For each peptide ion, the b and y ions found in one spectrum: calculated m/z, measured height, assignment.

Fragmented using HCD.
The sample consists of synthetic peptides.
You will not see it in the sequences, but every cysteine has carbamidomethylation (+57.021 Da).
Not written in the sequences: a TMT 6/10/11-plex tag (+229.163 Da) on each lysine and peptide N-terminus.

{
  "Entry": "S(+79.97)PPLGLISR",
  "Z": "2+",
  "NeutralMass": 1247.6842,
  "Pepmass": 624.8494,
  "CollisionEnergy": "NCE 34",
  "peakList": [[987.548, 2, "b7"], [874.464, 4, "b6"], [852.530, 100, "y8"], [761.380, 4, "b5"], [755.477, 8, "y7"], [704.358, 1, "b4"], [658.425, 2, "y6"], [545.341, 4, "y5"], [488.319, 1, "y4"], [426.769, 4, "y8++"], [397.169, 87, "b1"], [375.235, 2, "y3"], [273.174, 1, "y5++"], [262.151, 4, "y2"], [175.119, 14, "y1"]]
}

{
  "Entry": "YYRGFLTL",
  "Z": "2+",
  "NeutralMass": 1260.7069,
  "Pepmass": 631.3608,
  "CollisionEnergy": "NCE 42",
  "peakList": [[916.488, 11, "b5"], [869.488, 24, "y7"], [769.419, 5, "b4"], [712.398, 5, "b3"], [706.425, 13, "y6"], [565.813, 16, "b7++"], [556.297, 63, "b2"], [515.290, 34, "b6++"], [458.748, 42, "b5++"], [393.234, 87, "b1"], [385.213, 29, "b4++"], [233.150, 100, "y2"], [132.102, 45, "y1"]]
}

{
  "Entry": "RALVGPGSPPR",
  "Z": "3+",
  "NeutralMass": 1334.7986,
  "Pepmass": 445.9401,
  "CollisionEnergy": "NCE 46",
  "peakList": [[950.542, 6, "y10"], [880.557, 9, "b7"], [879.505, 6, "y9"], [823.535, 1, "b6"], [766.421, 10, "y8"], [726.482, 27, "b5"], [669.461, 10, "b4"], [667.352, 45, "y7"], [610.331, 30, "y6"], [570.393, 25, "b3"], [513.278, 100, "y5"], [484.298, 14, "b8++"], [457.308, 16, "b2"], [456.257, 29, "y4"], [440.782, 65, "b7++"], [386.271, 26, "b1"], [363.745, 55, "b5++"], [335.234, 9, "b4++"], [334.180, 5, "y7++"], [305.669, 8, "y6++"], [285.700, 21, "b3++"], [272.172, 30, "y2"], [229.158, 41, "b2++"], [193.639, 90, "b1++"], [175.119, 86, "y1"]]
}

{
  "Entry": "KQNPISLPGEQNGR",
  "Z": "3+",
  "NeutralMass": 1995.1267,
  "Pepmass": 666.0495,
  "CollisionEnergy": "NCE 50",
  "peakList": [[1167.612, 7, "y11"], [1070.559, 2, "y10"], [1039.666, 1, "b5"], [957.475, 15, "y9"], [926.582, 3, "b4"], [870.443, 4, "y8"], [829.530, 21, "b3"], [757.359, 34, "y7"], [715.487, 8, "b2"], [660.306, 15, "y6"], [603.284, 4, "y5"], [587.428, 19, "b1"], [563.853, 7, "b6++"], [520.337, 9, "b5++"], [474.242, 15, "y4"], [463.795, 27, "b4++"], [415.268, 100, "b3++"], [358.247, 33, "b2++"], [346.183, 7, "y3"], [294.218, 21, "b1++"], [232.140, 10, "y2"], [175.119, 29, "y1"]]
}

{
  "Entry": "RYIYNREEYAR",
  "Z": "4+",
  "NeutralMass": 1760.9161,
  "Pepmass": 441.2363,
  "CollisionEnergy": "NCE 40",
  "peakList": [[939.525, 3, "b5"], [688.833, 13, "y10++"], [677.359, 4, "b8++"], [667.305, 24, "y5"], [662.419, 4, "b3"], [607.302, 19, "y9++"], [550.760, 77, "y8++"], [549.335, 8, "b2"], [538.262, 35, "y4"], [529.942, 9, "b10+++"], [506.263, 11, "b9+++"], [470.266, 35, "b5++"], [469.228, 31, "y7++"], [451.909, 36, "b8+++"], [413.245, 19, "b4++"], [412.206, 7, "y6++"], [409.219, 56, "y3"], [408.894, 11, "b7+++"], [386.271, 7, "b1"], [365.880, 10, "b6+++"], [331.713, 17, "b3++"], [275.171, 13, "b2++"], [246.156, 38, "y2"], [205.113, 2, "y3++"], [193.639, 37, "b1++"], [175.119, 100, "y1"]]
}

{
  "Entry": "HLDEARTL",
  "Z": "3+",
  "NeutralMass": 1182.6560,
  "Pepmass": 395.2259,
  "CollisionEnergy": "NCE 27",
  "peakList": [[817.441, 4, "y7"], [704.357, 53, "y6"], [595.340, 5, "b3"], [589.330, 38, "y5"], [526.788, 2, "b7++"], [480.313, 5, "b2"], [460.288, 29, "y4"], [409.224, 2, "y7++"], [398.214, 1, "b5++"], [367.229, 100, "b1"], [362.695, 9, "b4++"], [352.682, 1, "y6++"], [298.174, 57, "b3++"], [240.660, 4, "b2++"], [233.150, 2, "y2"], [184.118, 16, "b1++"], [132.102, 3, "y1"]]
}

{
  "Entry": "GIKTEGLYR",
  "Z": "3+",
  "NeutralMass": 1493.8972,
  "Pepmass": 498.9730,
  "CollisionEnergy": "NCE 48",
  "peakList": [[738.378, 12, "y6"], [637.330, 11, "y5"], [579.368, 3, "b7++"], [548.322, 3, "y7++"], [522.826, 43, "b6++"], [508.288, 42, "y4"], [494.316, 42, "b5++"], [451.266, 4, "y3"], [429.794, 12, "b4++"], [400.276, 25, "b2"], [379.270, 16, "b3++"], [338.182, 11, "y2"], [287.192, 35, "b1"], [175.119, 100, "y1"]]
}

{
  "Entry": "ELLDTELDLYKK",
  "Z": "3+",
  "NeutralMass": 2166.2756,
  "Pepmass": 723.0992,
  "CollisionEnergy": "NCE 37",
  "peakList": [[1271.693, 3, "b9"], [1158.609, 26, "b8"], [1124.708, 6, "y5"], [1043.582, 3, "b7"], [1009.681, 6, "y4"], [930.498, 16, "b6"], [905.042, 13, "y11++"], [848.500, 10, "y10++"], [801.456, 10, "b5"], [791.958, 10, "y9++"], [734.445, 29, "y8++"], [733.534, 10, "y2"], [700.408, 45, "b4"], [683.921, 3, "y7++"], [619.400, 16, "y6++"], [585.381, 19, "b3"], [562.858, 10, "y5++"], [505.344, 100, "y4++"], [472.297, 29, "b2"], [448.802, 13, "y3++"], [376.276, 29, "y1"], [367.270, 6, "y2++"], [359.213, 39, "b1"]]
}

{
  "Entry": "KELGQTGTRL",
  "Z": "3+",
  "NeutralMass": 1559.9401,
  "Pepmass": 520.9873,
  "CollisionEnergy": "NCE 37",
  "peakList": [[845.484, 17, "y8"], [732.400, 50, "y7"], [637.379, 50, "b8++"], [586.856, 67, "b7++"], [558.345, 33, "b6++"], [547.320, 17, "y5"], [507.821, 83, "b5++"], [443.792, 33, "b4++"], [415.281, 50, "b3++"], [358.739, 100, "b2++"], [294.218, 33, "b1++"]]
}

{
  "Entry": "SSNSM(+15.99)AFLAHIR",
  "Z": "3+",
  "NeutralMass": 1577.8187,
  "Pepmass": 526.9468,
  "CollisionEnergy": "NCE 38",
  "peakList": [[970.450, 5, "b7"], [827.489, 44, "y7"], [823.382, 27, "b6"], [756.452, 57, "y6"], [752.345, 23, "b5"], [609.383, 100, "y5"], [605.309, 74, "b4"], [588.303, 16, "y10++"], [518.277, 53, "b3"], [496.299, 96, "y4"], [425.262, 35, "y3"], [414.248, 4, "y7++"], [404.234, 14, "b2"], [378.729, 11, "y6++"], [317.202, 6, "b1"], [305.195, 8, "y5++"], [288.203, 18, "y2"], [248.653, 9, "y4++"], [213.135, 12, "y3++"], [175.119, 90, "y1"]]
}

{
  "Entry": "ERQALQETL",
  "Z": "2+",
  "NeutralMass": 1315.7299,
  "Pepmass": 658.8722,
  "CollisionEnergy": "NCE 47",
  "peakList": [[955.552, 19, "b6"], [827.494, 40, "b5"], [714.410, 33, "b4"], [643.372, 23, "b3"], [542.801, 19, "b7++"], [515.314, 71, "b2"], [478.280, 100, "b6++"], [414.250, 46, "b5++"], [359.213, 44, "b1"], [357.708, 71, "b4++"], [233.150, 48, "y2"], [132.102, 56, "y1"]]
}

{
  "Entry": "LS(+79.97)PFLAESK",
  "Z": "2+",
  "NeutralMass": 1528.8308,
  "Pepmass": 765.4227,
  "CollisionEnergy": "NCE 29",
  "peakList": [[1187.591, 2, "y8"], [1067.538, 4, "b7"], [1020.593, 100, "y7"], [938.495, 3, "b6"], [923.540, 2, "y6"], [867.458, 9, "b5"], [776.472, 14, "y5"], [754.374, 7, "b4"], [663.387, 36, "y4"], [592.350, 17, "y3"], [510.800, 1, "y7++"], [510.253, 62, "b2"], [463.308, 35, "y2"], [376.276, 16, "y1"], [343.254, 36, "b1"]]
}

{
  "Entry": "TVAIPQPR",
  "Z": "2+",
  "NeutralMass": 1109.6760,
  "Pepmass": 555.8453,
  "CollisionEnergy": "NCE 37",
  "peakList": [[839.519, 23, "b6"], [780.473, 28, "y7"], [711.460, 3, "b5"], [681.404, 26, "y6"], [614.407, 100, "b4"], [610.367, 9, "y5"], [501.323, 67, "b3"], [497.283, 31, "y4"], [430.286, 18, "b2"], [400.230, 1, "y3"], [331.218, 25, "b1"], [272.172, 17, "y2"], [175.119, 12, "y1"]]
}

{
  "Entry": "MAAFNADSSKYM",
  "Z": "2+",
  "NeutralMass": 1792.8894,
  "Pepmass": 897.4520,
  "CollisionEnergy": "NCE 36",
  "peakList": [[1433.693, 3, "y11"], [1362.656, 4, "y10"], [1291.619, 5, "y9"], [1144.551, 9, "y8"], [1124.524, 4, "b9"], [1037.492, 5, "b8"], [1030.508, 8, "y7"], [959.471, 9, "y6"], [950.460, 28, "b7"], [844.444, 37, "y5"], [835.433, 8, "b6"], [822.926, 5, "b11++"], [764.396, 20, "b5"], [757.412, 11, "y4"], [741.395, 13, "b10++"], [670.380, 14, "y3"], [650.353, 25, "b4"], [503.285, 71, "b3"], [432.248, 88, "b2"], [361.211, 100, "b1"], [313.122, 1, "y2"]]
}